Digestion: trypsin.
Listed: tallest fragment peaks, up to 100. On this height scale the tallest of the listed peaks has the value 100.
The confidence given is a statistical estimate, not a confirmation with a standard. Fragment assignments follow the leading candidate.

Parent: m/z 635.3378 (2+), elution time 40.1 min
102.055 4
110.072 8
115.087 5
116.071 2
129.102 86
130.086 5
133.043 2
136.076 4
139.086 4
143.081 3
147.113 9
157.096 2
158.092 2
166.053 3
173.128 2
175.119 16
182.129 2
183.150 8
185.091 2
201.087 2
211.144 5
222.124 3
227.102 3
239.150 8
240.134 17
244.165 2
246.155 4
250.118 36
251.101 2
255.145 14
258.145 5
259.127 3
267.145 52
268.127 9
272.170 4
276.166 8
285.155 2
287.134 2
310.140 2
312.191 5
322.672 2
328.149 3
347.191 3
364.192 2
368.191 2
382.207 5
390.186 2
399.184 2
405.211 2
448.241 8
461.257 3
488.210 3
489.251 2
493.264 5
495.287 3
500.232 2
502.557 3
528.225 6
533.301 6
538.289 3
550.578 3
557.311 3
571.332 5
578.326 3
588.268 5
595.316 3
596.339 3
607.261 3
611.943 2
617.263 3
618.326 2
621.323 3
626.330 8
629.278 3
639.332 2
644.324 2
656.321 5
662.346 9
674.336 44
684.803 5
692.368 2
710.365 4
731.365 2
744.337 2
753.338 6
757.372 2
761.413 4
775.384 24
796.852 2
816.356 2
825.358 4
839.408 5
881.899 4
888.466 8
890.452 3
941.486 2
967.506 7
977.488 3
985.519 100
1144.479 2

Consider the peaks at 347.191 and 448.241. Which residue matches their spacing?
Gap of 101.050 observed, consistent with residue mass 101.048 for threonine (T).

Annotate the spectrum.
  147.113 y1
  347.191 y3
  448.241 y4
  674.336 y6
  775.384 y7
  888.466 y8
  985.519 y9
  493.264 y9^2+
  557.311 y10^2+
  285.155 b2
  382.207 b3
  495.287 b4
  596.339 b5
  129.102 y1-18
  130.086 y1-17
  258.145 y2-18
  259.127 y2-17
  656.321 y6-18
  757.372 y7-18
  967.506 y9-18
  267.145 b2-18
  268.127 b2-17
  578.326 b5-18
  977.488 b9-17
  489.251 b9-17^2+
  626.330 precursor-18^2+
  183.150 int. PI-28
  201.087 int. AE
  211.144 int. PI
  227.102 int. PE
  310.140 int. TPE-18
  312.191 int. PIT
  328.149 int. TPE
  399.184 int. PETA
  538.289 int. PITPE
  639.332 int. PITPET
  102.055 immonium E

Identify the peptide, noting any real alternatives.
[+27.9949]-QKPITPETAEK [good, 85%]; or another sequence or form [speculative, 15%]

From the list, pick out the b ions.
b2, b3, b4 and b5.

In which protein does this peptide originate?
Cell division control protein 42 homolog (Cdc42, P60766), residues 134 to 144.